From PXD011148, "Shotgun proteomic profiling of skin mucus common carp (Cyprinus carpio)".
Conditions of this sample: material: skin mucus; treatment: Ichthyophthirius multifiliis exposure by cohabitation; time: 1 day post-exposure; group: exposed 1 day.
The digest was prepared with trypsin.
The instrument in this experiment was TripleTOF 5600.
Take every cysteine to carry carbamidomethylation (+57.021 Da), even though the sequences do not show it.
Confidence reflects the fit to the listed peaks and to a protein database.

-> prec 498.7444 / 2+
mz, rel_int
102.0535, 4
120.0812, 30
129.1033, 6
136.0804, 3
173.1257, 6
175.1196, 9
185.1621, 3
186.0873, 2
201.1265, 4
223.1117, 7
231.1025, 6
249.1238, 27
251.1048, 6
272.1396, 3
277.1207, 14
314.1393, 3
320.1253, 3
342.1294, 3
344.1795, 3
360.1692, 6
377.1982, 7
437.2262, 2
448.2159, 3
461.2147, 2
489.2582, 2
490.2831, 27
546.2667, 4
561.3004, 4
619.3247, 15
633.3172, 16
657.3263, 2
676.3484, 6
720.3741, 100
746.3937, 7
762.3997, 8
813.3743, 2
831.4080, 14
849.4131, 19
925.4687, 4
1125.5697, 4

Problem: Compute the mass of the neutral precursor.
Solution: 995.474 Da, the result of (m/z minus 1.00728) times 2.

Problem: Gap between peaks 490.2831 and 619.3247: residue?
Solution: The gap amounts to 129.0416; the matching residue is glutamate (E) at residue mass 129.0426.

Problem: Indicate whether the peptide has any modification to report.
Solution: None.

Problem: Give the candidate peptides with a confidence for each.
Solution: FETELAMR (prob. 99%)

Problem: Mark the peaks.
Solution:
720.3741 y6+
120.0812 imm F
490.2831 y4+
249.1238 a2+
849.4131 y7+
619.3247 y5+
831.4080 y7-H2O+
277.1207 b2+
175.1196 y1+
377.1982 y3+
360.1692 y3-NH3+

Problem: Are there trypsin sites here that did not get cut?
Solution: No site was missed.